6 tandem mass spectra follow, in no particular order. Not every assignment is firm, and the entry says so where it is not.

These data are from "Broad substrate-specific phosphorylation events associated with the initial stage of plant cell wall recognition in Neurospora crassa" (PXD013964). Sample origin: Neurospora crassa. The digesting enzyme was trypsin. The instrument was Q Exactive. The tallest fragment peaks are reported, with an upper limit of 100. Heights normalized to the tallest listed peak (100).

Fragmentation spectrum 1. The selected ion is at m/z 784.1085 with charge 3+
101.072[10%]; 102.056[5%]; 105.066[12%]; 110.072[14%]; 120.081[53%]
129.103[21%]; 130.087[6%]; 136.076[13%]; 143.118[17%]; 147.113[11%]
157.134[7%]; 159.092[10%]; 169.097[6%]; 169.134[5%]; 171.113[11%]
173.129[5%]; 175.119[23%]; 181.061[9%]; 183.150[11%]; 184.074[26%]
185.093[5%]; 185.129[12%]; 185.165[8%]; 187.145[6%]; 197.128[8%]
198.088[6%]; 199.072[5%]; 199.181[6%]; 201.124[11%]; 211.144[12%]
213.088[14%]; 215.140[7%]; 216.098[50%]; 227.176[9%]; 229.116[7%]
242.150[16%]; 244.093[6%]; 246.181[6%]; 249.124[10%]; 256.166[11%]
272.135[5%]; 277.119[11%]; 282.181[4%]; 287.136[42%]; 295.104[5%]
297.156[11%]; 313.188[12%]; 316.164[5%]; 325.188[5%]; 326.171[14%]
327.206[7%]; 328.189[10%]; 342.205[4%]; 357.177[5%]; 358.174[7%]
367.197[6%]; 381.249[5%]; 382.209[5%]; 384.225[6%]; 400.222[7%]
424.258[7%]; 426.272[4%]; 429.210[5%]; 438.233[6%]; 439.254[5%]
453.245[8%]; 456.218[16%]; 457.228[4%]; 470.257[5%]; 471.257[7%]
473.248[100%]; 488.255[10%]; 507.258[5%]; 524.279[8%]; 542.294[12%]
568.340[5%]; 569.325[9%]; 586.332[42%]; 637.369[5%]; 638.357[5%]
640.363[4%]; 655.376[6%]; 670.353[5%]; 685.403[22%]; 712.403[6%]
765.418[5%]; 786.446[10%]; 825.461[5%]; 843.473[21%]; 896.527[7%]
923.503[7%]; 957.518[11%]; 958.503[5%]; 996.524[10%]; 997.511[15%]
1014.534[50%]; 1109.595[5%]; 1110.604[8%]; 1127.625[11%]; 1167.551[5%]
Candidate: SQALAALGALVDLLGNGTVLPSNR
Probability: 99%
Assignments:
473.248  y4
216.098  b2
1014.534  y10
586.332  y5
287.136  b3
175.119  y1
685.403  y6
843.473  y8
143.118  int LG-CO
242.150  int ALG
456.218  y4-NH3
997.511  y10-NH3
542.294  b6
211.144  int LP
313.188  int QAL
185.129  int AL
1127.625  y11
171.113  int LG
183.150  int LP-CO
256.166  int ALA
957.518  y9
201.124  int TV
996.524  y10-H2O
786.446  y7
101.072  immonium Q
328.189  int LVD
227.176  int LL
524.279  b6-H2O
453.245  b5-H2O
1110.604  b12
896.527  b10
400.222  b4
471.257  b5
157.134  int AL-CO
327.206  int ALAA
199.181  int LL-CO
712.403  b8
384.225  int QALA
655.376  b7
198.088  b2-H2O
1109.595  y11-H2O
637.369  b7-H2O
382.209  b4-H2O
638.357  b7-NH3
765.418  b9-H2O
173.129  int TV-CO
199.072  b2-NH3
825.461  y8-H2O
185.093  int PS
272.135  y2-NH3
470.257  y9-H2O 2+
342.205  int DLL

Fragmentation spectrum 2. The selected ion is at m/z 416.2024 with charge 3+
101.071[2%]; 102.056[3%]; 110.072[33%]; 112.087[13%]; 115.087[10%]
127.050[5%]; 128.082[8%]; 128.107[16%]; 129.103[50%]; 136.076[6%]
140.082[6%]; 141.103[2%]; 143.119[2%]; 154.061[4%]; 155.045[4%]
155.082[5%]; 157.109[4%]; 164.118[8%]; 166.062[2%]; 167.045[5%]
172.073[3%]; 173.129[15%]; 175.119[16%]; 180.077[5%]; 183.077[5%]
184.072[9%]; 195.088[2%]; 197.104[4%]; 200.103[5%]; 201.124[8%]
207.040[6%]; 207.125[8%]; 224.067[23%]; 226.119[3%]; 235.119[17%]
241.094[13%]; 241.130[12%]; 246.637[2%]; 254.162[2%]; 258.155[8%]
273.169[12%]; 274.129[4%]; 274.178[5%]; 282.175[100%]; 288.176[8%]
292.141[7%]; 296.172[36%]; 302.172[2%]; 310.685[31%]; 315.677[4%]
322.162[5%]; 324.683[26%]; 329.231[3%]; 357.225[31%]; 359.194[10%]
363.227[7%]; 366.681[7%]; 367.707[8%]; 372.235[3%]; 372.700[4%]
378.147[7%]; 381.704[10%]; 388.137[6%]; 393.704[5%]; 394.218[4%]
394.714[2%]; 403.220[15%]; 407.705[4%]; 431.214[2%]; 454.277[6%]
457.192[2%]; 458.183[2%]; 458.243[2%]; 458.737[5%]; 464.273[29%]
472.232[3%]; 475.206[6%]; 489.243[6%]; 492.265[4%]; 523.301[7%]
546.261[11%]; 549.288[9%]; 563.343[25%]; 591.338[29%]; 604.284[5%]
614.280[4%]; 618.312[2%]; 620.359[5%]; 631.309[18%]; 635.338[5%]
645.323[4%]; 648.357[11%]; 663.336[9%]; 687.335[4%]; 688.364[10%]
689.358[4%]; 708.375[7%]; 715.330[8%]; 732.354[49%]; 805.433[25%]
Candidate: GPHPTNPGENAR
Probability: 90%
Assignments:
110.072  immonium H
175.119  y1
112.087  immonium R-NH3
546.261  y5
292.141  b3
489.243  y4
604.284  b6
322.162  y6 2+
155.082  b2
274.129  b3-H2O
157.109  y1-H2O
472.232  b5-H2O
102.056  immonium E

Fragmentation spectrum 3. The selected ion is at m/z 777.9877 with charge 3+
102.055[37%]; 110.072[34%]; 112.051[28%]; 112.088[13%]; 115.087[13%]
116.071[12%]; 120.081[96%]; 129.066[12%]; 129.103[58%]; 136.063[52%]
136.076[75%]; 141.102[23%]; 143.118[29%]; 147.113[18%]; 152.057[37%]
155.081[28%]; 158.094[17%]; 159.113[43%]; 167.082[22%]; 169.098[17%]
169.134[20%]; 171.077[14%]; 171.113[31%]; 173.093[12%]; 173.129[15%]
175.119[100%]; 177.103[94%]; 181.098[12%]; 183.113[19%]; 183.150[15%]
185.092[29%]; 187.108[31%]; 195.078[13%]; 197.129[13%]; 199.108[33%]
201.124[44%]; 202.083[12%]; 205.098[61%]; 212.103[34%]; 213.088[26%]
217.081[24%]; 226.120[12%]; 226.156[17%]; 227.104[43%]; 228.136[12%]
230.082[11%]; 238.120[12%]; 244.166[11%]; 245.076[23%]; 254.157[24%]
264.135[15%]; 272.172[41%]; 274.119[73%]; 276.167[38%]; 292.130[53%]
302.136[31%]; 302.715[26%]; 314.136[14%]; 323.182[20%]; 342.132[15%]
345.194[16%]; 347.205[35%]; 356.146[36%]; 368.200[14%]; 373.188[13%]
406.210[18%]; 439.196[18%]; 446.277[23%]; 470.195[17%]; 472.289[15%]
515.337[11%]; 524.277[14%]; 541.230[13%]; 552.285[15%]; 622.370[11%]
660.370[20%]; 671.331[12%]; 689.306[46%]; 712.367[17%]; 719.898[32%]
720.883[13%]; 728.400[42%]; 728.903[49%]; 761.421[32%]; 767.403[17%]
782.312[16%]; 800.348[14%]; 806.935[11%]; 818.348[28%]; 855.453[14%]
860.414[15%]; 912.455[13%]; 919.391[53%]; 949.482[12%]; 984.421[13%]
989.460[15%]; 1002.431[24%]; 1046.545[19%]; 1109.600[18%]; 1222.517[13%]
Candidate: GFSVDPEENAGYM[+15.9949]TEY[+79.9663]VATR
Probability: 90%
Assignments:
175.119  y1
120.081  immonium F
177.103  a2
136.076  immonium Y
274.119  b3-H2O
205.098  b2
919.391  y7
292.130  b3
689.306  y5
276.167  y2
102.055  immonium E
356.146  int PEE
347.205  y3
302.136  int SVD
818.348  y6
1002.431  y8-CH4SO
446.277  y4
158.094  y1-NH3
342.132  int DPE
264.135  a3
800.348  y6-H2O
112.088  immonium R-NH3
1222.517  y10-CH4SO
373.188  b4-H2O
541.230  int PEENA

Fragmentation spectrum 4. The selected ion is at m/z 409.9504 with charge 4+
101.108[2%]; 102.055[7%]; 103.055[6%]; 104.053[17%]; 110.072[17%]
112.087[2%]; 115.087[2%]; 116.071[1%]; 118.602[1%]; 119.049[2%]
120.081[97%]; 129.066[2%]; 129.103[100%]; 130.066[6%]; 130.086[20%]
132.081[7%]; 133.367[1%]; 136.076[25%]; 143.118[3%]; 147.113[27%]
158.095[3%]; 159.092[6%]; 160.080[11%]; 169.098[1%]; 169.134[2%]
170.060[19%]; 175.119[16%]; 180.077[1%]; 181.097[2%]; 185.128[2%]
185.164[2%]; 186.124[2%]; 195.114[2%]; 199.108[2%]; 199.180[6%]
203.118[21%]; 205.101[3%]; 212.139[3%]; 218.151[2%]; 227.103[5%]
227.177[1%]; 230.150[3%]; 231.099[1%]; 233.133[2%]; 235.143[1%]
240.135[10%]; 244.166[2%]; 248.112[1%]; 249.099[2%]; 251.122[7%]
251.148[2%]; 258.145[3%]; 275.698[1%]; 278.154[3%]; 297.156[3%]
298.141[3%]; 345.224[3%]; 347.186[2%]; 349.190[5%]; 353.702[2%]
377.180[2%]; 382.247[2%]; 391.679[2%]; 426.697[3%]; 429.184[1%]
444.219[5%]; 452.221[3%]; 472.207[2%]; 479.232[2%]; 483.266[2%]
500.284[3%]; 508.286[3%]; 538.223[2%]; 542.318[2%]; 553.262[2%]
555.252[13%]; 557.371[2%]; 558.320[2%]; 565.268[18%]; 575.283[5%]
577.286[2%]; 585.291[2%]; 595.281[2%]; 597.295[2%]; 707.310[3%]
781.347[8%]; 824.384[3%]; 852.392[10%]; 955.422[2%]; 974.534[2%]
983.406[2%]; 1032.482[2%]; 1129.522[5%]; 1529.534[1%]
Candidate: FMTKPEGRDPEAMK
Probability: 99%
Assignments:
129.103  y1-H2O
120.081  immonium F
147.113  y1
130.086  y1-NH3
565.268  y10 2+
104.053  immonium M
555.252  int PEGRD
251.122  a2
102.055  immonium E
1129.522  y10
349.190  y3
575.283  y5
278.154  y2
298.141  int PEA
452.221  y8 2+
101.108  immonium K
377.180  y10 3+
1032.482  y9
112.087  immonium R-NH3

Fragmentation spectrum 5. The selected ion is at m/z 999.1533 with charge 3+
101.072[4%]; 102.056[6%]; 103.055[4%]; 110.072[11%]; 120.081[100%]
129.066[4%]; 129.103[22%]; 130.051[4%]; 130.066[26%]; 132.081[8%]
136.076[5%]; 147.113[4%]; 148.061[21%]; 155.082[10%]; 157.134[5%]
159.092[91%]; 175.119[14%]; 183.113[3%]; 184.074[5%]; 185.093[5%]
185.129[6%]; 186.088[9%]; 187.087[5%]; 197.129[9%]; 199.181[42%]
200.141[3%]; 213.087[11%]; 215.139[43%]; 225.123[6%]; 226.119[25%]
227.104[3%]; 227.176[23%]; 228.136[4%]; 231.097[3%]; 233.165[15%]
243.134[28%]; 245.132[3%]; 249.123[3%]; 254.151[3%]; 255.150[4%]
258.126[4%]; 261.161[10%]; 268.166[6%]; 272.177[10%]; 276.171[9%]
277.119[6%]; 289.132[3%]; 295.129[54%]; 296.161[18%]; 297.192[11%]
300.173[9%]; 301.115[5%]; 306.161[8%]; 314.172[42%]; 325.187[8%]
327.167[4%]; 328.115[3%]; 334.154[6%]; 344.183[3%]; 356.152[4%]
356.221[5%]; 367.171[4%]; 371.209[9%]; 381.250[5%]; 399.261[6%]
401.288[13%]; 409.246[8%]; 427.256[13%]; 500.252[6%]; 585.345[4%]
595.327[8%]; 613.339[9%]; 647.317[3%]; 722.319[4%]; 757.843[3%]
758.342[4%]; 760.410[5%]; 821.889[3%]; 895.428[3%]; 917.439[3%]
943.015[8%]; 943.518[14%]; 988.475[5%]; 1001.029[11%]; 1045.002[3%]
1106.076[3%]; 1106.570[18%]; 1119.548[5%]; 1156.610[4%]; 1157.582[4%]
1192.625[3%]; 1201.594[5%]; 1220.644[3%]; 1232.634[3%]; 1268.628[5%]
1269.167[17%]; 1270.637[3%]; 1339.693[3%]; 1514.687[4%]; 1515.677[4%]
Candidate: EIALWFKPEELNQWNHHSAAWIFE
Probability: 90%
Assignments:
120.081  immonium F
159.092  immonium W
295.129  y2
215.139  a2
314.172  b3
243.134  b2
148.061  y1
296.161  b3-H2O
233.165  int IF-CO
427.256  b4
110.072  immonium H
261.161  int IF
272.177  int LW-CO
371.209  int ALW
276.171  int FK
300.173  int LW
613.339  b5
595.327  b5-H2O
409.246  b4-H2O
306.161  int WF-CO
334.154  int WF
102.056  a1
399.261  a4
185.129  int IA
225.123  b2-H2O
277.119  y2-H2O
1201.594  b20 2+
157.134  int IA-CO
760.410  b6
258.126  int AW
367.171  int HSAA
130.051  y1-H2O
585.345  a5
228.136  int LN
101.072  immonium Q
227.104  int PE
200.141  int LN-CO
1339.693  b11-NH3
647.317  y5-H2O

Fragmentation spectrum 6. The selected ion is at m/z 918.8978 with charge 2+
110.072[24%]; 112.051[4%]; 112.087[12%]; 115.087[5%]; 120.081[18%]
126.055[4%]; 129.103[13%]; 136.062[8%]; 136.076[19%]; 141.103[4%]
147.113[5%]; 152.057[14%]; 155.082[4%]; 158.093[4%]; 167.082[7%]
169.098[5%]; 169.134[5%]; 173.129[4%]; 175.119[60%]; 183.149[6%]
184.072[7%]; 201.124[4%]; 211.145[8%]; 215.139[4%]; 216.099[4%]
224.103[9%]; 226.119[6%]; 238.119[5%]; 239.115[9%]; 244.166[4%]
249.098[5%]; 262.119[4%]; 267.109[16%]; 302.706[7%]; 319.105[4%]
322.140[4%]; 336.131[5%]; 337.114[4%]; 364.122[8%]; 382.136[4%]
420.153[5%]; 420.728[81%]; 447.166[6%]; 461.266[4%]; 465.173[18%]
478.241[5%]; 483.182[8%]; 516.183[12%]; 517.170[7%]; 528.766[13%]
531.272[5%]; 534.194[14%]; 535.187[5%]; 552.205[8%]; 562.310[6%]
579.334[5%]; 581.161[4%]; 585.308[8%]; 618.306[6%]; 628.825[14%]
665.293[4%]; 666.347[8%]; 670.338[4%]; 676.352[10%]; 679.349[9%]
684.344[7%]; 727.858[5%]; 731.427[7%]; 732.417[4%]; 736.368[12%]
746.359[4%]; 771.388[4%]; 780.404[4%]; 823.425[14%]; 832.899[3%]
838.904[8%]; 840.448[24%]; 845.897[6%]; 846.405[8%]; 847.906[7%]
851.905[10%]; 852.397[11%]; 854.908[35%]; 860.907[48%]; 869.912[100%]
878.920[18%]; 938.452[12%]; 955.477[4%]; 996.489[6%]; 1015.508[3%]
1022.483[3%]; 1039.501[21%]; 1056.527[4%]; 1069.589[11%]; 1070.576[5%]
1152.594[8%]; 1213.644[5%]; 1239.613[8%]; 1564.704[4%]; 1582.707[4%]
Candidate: [-17.0265]-QSS[+79.9663]NTSLTDFNTFRR
Probability: 60%
Other candidates: [-17.0265]-QS[+79.9663]SNTSLTDFNTFRR, 30%
Assignments for the first candidate:
869.912  prec-H3PO4 2+
175.119  y1
840.448  y6
1039.501  y8-NH3
120.081  immonium F
628.825  y10 2+
823.425  y6-NH3
528.766  y8 2+
938.452  y7-NH3
112.087  immonium R-NH3
736.368  y12 2+
676.352  y5-NH3
679.349  y11 2+
483.182  b5-H3PO4
585.308  y9 2+
1239.613  y10-NH3
562.310  y4-NH3
727.858  y12-NH3 2+
579.334  y4
478.241  y7 2+
1056.527  y8
581.161  b5
382.136  b4-H3PO4
158.093  y1-NH3
955.477  y7
670.338  y11-H2O 2+
1564.704  b14-H3PO4
461.266  y3-NH3